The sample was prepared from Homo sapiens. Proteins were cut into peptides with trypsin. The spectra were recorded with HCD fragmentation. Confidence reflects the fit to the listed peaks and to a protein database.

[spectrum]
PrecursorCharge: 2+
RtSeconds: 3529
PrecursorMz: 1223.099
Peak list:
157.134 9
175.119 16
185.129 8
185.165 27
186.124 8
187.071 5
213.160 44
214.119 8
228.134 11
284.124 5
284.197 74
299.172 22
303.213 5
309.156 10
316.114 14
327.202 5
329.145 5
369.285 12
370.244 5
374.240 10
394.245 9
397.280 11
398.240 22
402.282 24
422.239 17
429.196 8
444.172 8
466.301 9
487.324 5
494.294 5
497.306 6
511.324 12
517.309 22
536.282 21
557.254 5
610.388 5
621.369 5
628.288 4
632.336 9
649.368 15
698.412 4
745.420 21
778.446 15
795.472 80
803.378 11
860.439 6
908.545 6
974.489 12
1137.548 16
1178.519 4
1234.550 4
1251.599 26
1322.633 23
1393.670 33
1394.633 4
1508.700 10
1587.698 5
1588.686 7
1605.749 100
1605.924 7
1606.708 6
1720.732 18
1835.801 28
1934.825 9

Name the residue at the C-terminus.
R (arginine).

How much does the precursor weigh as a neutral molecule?
2444.183 Da, i.e. (m/z − 1.00728) × 2.

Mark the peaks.
157.134 → internal IA-CO
175.119 → y1+
185.129 → internal IA
185.165 → a2+
186.124 → internal NV-CO
187.071 → internal DA
213.160 → b2+
214.119 → internal NV
228.134 → internal IN
284.124 → internal PDA
284.197 → b3+
299.172 → internal AIN
303.213 → y2+
327.202 → internal INV
329.145 → internal NVD
369.285 → a4+
397.280 → b4+
398.240 → internal AINV
402.282 → y3+
444.172 → internal NVDD
494.294 → b5-NH3+
511.324 → b5+
517.309 → y4+
610.388 → b6+
632.336 → y5+
745.420 → y6+
803.378 → y14++
860.439 → y7+
974.489 → y8+
1137.548 → y9+
1251.599 → y10+
1322.633 → y11+
1393.670 → y12+
1508.700 → y13+
1605.749 → y14+
1835.801 → y16+

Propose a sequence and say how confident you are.
VIAINVDDPDAANYNDIN[Deamidated]DVKR
P(correct): 99%